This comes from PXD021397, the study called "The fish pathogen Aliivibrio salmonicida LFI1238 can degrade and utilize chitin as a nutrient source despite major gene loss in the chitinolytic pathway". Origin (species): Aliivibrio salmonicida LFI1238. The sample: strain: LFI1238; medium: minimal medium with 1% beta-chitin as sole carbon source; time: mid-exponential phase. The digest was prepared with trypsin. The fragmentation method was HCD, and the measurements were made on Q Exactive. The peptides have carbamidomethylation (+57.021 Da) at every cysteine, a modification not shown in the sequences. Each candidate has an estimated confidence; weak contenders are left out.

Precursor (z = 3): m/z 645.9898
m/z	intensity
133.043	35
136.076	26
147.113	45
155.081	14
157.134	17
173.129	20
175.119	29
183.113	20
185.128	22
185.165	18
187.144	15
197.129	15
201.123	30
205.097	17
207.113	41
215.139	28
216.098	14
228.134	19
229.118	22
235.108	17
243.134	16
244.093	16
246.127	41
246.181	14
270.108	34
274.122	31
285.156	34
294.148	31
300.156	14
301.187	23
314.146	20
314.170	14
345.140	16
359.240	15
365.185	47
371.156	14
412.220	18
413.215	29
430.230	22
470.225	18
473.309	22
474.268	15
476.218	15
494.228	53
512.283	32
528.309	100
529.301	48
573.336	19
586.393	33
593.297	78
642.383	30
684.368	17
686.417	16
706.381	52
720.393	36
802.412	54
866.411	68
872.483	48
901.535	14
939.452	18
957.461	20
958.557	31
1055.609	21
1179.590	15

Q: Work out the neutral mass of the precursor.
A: Mass (neutral) 1934.948 Da, computed as (m/z − 1.00728) × 3.

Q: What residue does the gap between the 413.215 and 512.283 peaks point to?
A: The separation is 99.068, consistent with valine (V) at residue mass 99.068.

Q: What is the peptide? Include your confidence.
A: VGQQVTAGDTLCIVEAM[Oxidation]K [99%]

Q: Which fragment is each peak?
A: 133.043: imm(C(cam)), 147.113: y1, 244.093: internal AGD, 285.156: b3, 294.148: y2, 300.156: internal VEA, 301.187: y3-CH4SO, 314.146: internal GQQ, 345.140: internal TAGD, 365.185: y3, 413.215: b4, 430.230: y4-CH4SO, 476.218: y4-H2O, 494.228: y4, 512.283: b5, 529.301: y5-CH4SO, 593.297: y5, 642.383: y6-CH4SO, 684.368: b7, 706.381: y6, 802.412: y7-CH4SO, 866.411: y7, 939.452: b10-H2O, 957.461: b10
Probably mixed in: FSPGDTVIVQVK/2 at m/z 645.36, with 235.108: b2, 246.181: y2, 473.309: y4, 586.393: y5, 901.535: y8, 958.557: y9, 1055.609: y10